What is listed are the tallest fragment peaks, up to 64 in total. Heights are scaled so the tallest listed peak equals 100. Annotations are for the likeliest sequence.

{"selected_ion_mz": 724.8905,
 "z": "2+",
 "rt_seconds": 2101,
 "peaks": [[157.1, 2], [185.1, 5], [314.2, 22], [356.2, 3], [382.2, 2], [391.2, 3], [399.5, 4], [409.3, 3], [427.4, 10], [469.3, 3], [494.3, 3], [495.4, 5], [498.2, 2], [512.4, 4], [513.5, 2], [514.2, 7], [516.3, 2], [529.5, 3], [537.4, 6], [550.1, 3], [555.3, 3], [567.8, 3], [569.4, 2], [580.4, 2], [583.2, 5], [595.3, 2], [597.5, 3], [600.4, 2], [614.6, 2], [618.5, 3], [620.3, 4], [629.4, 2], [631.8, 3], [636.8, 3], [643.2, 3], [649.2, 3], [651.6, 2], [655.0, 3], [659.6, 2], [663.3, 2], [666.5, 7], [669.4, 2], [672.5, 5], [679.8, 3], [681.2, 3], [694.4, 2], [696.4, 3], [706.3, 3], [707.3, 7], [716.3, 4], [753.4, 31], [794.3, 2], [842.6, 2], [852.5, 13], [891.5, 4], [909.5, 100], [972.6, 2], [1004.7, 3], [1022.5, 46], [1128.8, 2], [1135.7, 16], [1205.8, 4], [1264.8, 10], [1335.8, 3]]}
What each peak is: 185.1 is b2+ | 314.2 is b3+ | 391.2 is y3-H2O+ | 427.4 is b4+ | 512.4 is a5+ | 537.4 is y4+ | 569.4 is a6+ | 597.5 is b6+ | 666.5 is y5+ | 696.4 is b7+ | 753.4 is y6+ | 852.5 is y7+ | 891.5 is y8-H2O+ | 909.5 is y8+ | 1004.7 is y9-H2O+ | 1022.5 is y9+ | 1135.7 is y10+ | 1264.8 is y11+ | 1335.8 is y12+
Leading candidate: LAELLGVSEQSFR - very strong
Elemental formula: C64H105N17O21; Calculated monoisotopic mass: 1447.7671 Da; Precursor mass error: -0.4 ppm; Intensity explained: 68%; Bond coverage: 9 of 12

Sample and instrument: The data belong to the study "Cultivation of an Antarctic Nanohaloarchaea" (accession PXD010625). Experimental condition: run type: fraction series; organism: Candidatus Nanohaloarchaeum antarcticus with Halorubrum lacusprofundi (enrichment co-culture); material: cells (whole cell protein extract); extract: SDS-PAGE gel slice, in-gel trypsin digest; fraction: gel slice 175-315 kDa. The proteins underwent trypsin digestion. Instrument = Orbitrap Fusion Lumos. Expect fragment mass errors of up to 0.5 m/z.